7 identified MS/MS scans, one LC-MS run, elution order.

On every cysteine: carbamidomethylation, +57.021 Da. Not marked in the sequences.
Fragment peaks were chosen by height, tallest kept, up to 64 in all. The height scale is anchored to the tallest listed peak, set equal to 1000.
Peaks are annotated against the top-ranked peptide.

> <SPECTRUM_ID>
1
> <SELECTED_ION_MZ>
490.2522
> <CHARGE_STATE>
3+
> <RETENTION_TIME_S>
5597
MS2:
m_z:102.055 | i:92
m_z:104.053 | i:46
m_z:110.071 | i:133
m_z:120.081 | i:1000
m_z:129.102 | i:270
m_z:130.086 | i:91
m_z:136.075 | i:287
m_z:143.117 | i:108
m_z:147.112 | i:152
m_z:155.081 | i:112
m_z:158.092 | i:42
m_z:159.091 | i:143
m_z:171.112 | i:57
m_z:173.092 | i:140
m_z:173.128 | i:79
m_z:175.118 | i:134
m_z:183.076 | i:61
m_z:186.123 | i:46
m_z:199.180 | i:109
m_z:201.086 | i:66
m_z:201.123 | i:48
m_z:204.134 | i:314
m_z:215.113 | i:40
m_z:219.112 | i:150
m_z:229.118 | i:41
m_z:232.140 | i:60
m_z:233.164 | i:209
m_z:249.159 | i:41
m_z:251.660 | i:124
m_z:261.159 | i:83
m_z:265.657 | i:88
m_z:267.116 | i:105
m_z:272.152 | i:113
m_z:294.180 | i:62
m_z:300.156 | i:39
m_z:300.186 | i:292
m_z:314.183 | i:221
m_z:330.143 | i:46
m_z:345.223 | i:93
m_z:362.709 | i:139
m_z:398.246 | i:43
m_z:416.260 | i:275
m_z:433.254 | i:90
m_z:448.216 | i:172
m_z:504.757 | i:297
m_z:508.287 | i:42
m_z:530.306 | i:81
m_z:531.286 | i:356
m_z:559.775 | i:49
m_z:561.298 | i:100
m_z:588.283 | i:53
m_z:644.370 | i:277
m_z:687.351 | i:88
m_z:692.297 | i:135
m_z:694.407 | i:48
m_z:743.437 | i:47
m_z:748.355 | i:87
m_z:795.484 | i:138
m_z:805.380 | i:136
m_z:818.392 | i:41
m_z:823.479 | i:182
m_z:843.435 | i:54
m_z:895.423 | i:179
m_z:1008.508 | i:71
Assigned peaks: 147.112 is y1 +K, 204.134 is y2 +G, 748.355 is y7, 895.423 is y8 +F, 448.216 is y8++, 1008.508 is y9 +L, 504.757 is y9++, 561.298 is y10++ +L, 201.086 is b2 +EA, 129.102 is y1-H2O, 130.086 is y1-NH3, 186.123 is y2-H2O, 183.076 is b2-H2O, 330.143 is b3-H2O, 102.055 is a1, 173.092 is a2, 120.081 is immonium F
Suggested sequence: EAFLLFDRTGDGK - 99%
Mods: none
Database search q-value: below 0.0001
Source protein: EF-hand domain-containing protein (zgc:153867, A0A671X442)
Measured neutral mass: 1467.735 Da
Likely also present: LYRPPPVLDALGR (3+), giving 175.118 is y1, 232.140 is y2, 345.223 is y3, 416.260 is y4, 433.254 is b3, 530.306 is b4, 531.286 is y5, 644.370 is y6, 743.437 is y7, 823.479 is b7

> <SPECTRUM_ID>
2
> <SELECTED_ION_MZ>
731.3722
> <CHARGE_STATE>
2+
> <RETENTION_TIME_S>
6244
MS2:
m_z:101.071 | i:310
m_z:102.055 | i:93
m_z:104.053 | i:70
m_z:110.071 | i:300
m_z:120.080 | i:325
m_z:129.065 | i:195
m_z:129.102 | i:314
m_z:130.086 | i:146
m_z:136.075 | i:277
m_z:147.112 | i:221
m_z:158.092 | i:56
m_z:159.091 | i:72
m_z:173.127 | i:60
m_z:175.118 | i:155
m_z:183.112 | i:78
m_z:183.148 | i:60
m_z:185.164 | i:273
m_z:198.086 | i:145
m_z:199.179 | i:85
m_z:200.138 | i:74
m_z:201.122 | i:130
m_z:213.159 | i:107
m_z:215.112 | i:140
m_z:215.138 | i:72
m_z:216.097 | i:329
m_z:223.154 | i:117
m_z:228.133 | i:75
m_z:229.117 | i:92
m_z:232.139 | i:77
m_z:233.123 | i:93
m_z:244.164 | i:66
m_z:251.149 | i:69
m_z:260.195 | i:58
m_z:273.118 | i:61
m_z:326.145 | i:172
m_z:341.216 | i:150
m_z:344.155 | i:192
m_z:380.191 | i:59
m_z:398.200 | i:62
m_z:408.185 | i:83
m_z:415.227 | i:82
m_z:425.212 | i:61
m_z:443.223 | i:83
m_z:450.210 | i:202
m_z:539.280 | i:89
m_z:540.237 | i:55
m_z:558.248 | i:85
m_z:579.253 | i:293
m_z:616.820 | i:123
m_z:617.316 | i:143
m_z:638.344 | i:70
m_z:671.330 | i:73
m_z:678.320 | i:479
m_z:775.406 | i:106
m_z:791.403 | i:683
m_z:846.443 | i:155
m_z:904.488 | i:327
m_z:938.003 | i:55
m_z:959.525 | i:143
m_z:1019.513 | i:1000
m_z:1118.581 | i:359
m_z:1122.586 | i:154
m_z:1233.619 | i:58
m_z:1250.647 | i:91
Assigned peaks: 175.118 is y1 +R, 232.139 is y2 +G, 450.210 is y4 +SM, 579.253 is y5 +E, 678.320 is y6 +V, 791.403 is y7 +L, 904.488 is y8 +I, 1019.513 is y9 +D, 1118.581 is y10 +V, 129.065 is b2 +AG, 216.097 is b3 +S, 344.155 is b4 +Q, 443.223 is b5 +V, 558.248 is b6 +D, 671.330 is b7 +I, 158.092 is y1-NH3, 215.112 is y2-NH3, 198.086 is b3-H2O, 326.145 is b4-H2O, 425.212 is b5-H2O, 540.237 is b6-H2O, 101.071 is a2, 415.227 is a5, 200.138 is internal QV-CO, 201.122 is internal DI-CO, 228.133 is internal QV, 229.117 is internal DI, 273.118 is internal GSQ, 102.055 is immonium E, 104.053 is immonium M
Suggested sequence: AGSQVDILVESMGR - 99%
Mods: none
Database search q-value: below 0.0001
Source protein: Beta-galactosidase (GLB1, A0A671UKD2)
Measured neutral mass: 1460.730 Da
Likely also present: VIQYLAHVASSFK (2+), giving 147.112 is y1, 213.159 is b2, 341.216 is b3, 539.280 is y5, 638.344 is y6, 775.406 is y7, 846.443 is y8, 959.525 is y9, 1122.586 is y10, 1250.647 is y11

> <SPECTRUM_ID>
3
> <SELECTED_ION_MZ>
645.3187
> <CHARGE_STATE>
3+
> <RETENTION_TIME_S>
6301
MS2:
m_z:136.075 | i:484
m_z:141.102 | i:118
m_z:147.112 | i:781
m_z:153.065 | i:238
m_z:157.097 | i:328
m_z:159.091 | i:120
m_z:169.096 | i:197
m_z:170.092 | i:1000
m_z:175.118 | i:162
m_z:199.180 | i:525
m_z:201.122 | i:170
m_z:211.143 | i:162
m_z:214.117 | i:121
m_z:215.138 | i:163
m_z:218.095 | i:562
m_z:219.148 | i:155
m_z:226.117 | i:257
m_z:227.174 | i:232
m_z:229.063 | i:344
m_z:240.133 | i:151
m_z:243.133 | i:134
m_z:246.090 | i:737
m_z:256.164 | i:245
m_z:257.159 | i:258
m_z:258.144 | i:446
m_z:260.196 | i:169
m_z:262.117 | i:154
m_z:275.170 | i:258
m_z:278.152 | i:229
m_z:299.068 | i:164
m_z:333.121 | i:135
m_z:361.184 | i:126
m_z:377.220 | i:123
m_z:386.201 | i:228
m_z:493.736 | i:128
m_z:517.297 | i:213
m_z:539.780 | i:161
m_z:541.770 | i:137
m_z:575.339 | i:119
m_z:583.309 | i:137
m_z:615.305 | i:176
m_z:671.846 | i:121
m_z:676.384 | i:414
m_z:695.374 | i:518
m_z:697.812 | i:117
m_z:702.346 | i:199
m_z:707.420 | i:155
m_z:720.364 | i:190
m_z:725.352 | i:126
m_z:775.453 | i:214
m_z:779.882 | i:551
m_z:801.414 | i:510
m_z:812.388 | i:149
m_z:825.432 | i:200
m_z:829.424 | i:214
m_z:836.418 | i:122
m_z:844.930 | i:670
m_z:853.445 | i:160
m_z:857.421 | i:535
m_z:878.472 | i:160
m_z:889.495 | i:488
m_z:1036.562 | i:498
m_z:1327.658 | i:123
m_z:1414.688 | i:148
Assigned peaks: 147.112 is y1 +K, 275.170 is y2 +Q, 517.297 is y4 +LE, 695.374 is y11++, 801.414 is y13++ +PD, 844.930 is y14++ +S, 246.090 is b2 +NM, 333.121 is b3 +S, 257.159 is y2-H2O, 258.144 is y2-NH3, 386.201 is y3-H2O, 836.418 is y14-NH3++, 229.063 is b2-NH3, 218.095 is a2, 361.184 is internal FNV, 725.352 is internal PDLRQD
Suggested sequence: NMSPDLRQDFNVLEQK - 90%
Mods: none
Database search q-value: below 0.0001
Source protein: Adducin 3 (gamma) a (ADD3, A0A671W632)
Measured neutral mass: 1932.934 Da

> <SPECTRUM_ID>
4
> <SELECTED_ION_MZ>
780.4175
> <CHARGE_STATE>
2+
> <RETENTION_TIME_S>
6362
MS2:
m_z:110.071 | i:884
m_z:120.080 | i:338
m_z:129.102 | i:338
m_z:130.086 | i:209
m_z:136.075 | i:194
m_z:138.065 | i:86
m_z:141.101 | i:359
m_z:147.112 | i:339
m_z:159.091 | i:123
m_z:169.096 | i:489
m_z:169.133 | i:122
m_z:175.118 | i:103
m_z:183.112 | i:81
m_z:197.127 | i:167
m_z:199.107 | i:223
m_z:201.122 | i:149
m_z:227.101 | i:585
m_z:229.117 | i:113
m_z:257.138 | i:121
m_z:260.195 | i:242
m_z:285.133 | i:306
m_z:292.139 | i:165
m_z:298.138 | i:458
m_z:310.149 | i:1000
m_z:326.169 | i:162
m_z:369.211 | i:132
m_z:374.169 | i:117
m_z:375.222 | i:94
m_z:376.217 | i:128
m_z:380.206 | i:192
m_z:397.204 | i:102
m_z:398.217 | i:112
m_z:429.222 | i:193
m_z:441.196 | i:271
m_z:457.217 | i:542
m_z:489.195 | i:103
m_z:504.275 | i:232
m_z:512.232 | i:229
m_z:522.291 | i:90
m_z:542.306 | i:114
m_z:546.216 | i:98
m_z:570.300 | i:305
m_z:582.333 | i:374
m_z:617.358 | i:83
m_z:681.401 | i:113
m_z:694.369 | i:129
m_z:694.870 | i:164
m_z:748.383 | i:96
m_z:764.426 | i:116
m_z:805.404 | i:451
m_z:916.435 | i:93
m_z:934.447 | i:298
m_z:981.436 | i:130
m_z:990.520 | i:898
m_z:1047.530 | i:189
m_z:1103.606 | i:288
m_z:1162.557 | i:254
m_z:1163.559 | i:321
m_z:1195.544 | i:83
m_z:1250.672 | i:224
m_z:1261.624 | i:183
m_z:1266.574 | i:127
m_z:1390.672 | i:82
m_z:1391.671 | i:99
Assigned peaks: 147.112 is y1 +K, 376.217 is y3 +TQ, 504.275 is y5 +GA, 617.358 is y6 +L, 764.426 is y7 +F, 990.520 is y9 +PE, 1103.606 is y10 +L, 1250.672 is y11 +F, 694.369 is y12++ +H, 310.149 is b3 +TAH, 457.217 is b4 +F, 570.300 is b5 +L, 129.102 is y1-H2O, 130.086 is y1-NH3, 292.139 is b3-H2O, 429.222 is a4, 542.306 is a5, 374.169 is internal PEF, 398.217 is internal HFL, 110.071 is immonium H, 120.080 is immonium F, 694.870 is y12++ isotope
Suggested sequence: TAHFLPEFLGATQK - 99%
Mods: none
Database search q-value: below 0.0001
Source protein: Leukocyte elastase inhibitor (SERPINB1, A0A671VW89)
Measured neutral mass: 1558.820 Da
Likely also present: APEVDIEGPEFDIK (2+), giving 169.096 is b2, 260.195 is y2, 298.138 is b3, 375.222 is y3, 397.204 is b4, 512.232 is b5, 522.291 is y4, 748.383 is y6, 805.404 is y7, 934.447 is y8, 1047.530 is y9, 1162.557 is y10, 1261.624 is y11, 1390.672 is y12

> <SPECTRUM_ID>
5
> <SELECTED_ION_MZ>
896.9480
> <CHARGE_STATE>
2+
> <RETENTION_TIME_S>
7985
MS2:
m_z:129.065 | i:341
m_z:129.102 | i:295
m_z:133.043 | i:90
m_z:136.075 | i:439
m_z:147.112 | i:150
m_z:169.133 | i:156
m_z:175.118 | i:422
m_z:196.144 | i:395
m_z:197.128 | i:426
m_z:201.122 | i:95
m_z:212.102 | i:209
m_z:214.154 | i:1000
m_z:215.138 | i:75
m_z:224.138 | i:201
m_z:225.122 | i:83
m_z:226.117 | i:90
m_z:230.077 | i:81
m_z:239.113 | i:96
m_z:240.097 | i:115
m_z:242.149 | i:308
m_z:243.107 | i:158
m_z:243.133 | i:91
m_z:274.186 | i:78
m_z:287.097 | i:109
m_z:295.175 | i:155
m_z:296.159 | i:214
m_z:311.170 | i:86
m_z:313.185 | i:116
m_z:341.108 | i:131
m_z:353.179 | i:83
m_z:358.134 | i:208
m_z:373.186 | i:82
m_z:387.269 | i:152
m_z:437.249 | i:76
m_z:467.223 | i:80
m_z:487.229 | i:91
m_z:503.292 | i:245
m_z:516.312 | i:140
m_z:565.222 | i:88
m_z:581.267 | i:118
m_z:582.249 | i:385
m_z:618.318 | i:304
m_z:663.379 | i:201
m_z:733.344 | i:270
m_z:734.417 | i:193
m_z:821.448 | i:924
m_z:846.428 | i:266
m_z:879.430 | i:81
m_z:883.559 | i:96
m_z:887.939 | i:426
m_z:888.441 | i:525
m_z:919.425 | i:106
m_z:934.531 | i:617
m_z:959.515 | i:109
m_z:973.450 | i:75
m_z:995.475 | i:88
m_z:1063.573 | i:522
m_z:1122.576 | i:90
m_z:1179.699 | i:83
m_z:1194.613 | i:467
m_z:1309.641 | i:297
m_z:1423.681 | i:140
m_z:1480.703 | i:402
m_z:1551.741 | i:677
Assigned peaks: 175.118 is y1 +R, 274.186 is y2 +V, 387.269 is y3 +L, 516.312 is y4 +E, 663.379 is y5 +F, 734.417 is y6 +A, 821.448 is y7 +S, 934.531 is y8 +I, 1063.573 is y9 +E, 1194.613 is y10 +M, 1309.641 is y11 +D, 1423.681 is y12 +N, 1480.703 is y13 +G, 1551.741 is y14 +A, 242.149 is b2 +QI, 313.185 is b3 +A, 224.138 is b2-H2O, 225.122 is b2-NH3, 295.175 is b3-H2O, 296.159 is b3-NH3, 353.179 is b4-NH3, 467.223 is b5-NH3, 581.267 is b6-H2O, 582.249 is b6-NH3, 214.154 is a2, 887.939 is p-H2O++, 129.065 is internal AG, 201.122 is internal IS, 215.138 is internal EI-CO, 230.077 is internal ND, 243.107 is internal AGN, 243.133 is internal EI, 287.097 is internal GND, 358.134 is internal AGND, 888.441 is p-H2O++ isotope
Suggested sequence: QIAGNDMEISAFELVR - 99%
Mods: none
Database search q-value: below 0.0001
Source protein: calpain-2 (LOC115597148, A0A671YQ70)
Measured neutral mass: 1791.881 Da

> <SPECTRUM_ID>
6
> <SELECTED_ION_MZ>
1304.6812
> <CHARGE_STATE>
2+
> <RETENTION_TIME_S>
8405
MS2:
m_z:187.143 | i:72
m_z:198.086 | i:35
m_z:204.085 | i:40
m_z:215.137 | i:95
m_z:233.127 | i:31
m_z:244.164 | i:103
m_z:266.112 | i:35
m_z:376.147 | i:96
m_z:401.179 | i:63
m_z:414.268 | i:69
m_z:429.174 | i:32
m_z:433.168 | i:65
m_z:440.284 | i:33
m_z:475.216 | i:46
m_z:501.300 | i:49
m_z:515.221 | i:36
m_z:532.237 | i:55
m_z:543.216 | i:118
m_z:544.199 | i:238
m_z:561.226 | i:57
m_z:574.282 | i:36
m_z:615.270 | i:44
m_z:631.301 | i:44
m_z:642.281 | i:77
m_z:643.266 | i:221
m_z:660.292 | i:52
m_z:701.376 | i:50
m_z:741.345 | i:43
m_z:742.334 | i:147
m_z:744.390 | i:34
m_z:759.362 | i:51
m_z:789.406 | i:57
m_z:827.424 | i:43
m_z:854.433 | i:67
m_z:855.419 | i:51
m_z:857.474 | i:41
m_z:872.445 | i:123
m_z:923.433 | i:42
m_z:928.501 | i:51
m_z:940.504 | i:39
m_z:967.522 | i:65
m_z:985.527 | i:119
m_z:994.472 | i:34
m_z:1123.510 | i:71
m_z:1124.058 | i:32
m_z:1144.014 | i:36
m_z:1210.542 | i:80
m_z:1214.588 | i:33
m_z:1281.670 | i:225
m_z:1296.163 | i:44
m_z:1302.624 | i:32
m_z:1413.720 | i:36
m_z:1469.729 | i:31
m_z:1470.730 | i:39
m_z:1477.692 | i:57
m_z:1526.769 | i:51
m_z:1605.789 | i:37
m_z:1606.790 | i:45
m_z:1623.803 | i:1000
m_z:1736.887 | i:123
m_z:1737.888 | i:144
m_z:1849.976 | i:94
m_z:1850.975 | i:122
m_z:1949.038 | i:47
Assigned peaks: 414.268 is y4, 501.300 is y5 +S, 701.376 is y7 +AE, 928.501 is y9 +NL, 1281.670 is y13, 1469.729 is y15 +GM, 1623.803 is y17 +PG, 1736.887 is y18 +L, 1849.976 is y19 +L, 1949.038 is y20 +V, 561.226 is b5, 660.292 is b6 +V, 759.362 is b7 +V, 872.445 is b8 +L, 985.527 is b9 +L, 1605.789 is y17-H2O, 1606.790 is y17-NH3, 266.112 is b3-NH3, 429.174 is b4-NH3, 543.216 is b5-H2O, 544.199 is b5-NH3, 642.281 is b6-H2O, 643.266 is b6-NH3, 741.345 is b7-H2O, 742.334 is b7-NH3, 854.433 is b8-H2O, 855.419 is b8-NH3, 967.522 is b9-H2O, 1296.163 is p-NH3++, 376.147 is internal PYD, 433.168 is internal GPYD, 475.216 is internal PYDV, 574.282 is internal PYDVV, 1470.730 is y15 isotope, 1737.888 is y18 isotope, 1850.975 is y19 isotope
Suggested sequence: QGPYDVVLLPGGMPGAQNLAESPAVK - 90%
Mods: none
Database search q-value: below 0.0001
Source protein: protein deglycase (PARK7, A0A671VZE2)
Measured neutral mass: 2607.348 Da

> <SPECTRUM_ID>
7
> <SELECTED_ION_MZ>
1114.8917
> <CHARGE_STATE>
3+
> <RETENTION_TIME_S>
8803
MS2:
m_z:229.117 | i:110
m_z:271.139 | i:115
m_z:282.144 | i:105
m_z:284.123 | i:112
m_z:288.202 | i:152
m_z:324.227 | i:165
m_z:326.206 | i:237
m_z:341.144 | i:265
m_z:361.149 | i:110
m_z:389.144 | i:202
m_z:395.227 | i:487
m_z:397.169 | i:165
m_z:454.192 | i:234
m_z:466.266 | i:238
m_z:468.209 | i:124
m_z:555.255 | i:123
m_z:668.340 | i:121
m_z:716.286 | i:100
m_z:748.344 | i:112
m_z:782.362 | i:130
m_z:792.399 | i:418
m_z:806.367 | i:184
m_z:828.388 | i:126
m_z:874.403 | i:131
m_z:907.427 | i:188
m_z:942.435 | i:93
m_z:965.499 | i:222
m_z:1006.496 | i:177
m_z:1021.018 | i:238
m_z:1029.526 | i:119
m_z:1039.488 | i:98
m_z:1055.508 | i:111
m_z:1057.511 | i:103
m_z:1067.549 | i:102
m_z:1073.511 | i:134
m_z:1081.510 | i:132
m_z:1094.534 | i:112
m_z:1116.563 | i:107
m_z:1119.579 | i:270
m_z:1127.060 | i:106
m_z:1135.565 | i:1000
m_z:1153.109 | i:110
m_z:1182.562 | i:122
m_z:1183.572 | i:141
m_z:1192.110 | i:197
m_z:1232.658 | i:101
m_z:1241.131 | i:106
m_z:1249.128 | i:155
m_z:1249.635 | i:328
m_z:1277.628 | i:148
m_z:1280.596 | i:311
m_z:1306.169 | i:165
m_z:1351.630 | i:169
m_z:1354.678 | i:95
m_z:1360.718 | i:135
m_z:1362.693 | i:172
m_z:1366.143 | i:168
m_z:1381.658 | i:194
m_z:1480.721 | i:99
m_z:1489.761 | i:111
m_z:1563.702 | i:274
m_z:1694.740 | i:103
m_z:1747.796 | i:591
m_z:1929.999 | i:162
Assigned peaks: 792.399 is y6, 907.427 is y7 +D, 1006.496 is y8 +V, 1119.579 is y9 +L, 1232.658 is y10 +I, 1360.718 is y11 +Q, 1489.761 is y12 +E, 1929.999 is y16, 965.499 is y16++, 1029.526 is y17++ +Q, 1135.565 is y19++ +PD, 1192.110 is y20++ +L, 1249.128 is y21++ +N, 1362.693 is y23++ +NL, 1021.018 is y17-NH3++, 1127.060 is y19-NH3++, 282.144 is b3-H2O, 397.169 is b4-H2O, 454.192 is b5-H2O, 716.286 is b7-NH3, 828.388 is b8-H2O, 942.435 is b9-H2O, 1055.508 is b10-H2O, 229.117 is internal LD, 341.144 is internal PDQ, 1249.635 is y21++ isotope
Suggested sequence: EGLDGFNLNLPDQPETLEQILVDCRDTLK - 90%
Mods: only the fixed ones
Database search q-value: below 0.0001
Source protein: Glutamate decarboxylase 3 (gad3, A0A671VKH2)
Measured neutral mass: 3341.653 Da

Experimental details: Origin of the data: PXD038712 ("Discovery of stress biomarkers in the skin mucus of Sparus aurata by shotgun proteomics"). The specimen is from Sparus aurata. Sample details: material: skin mucus; treatment: hypoxia. Protein digestion was performed with trypsin. These spectra were measured on Q Exactive.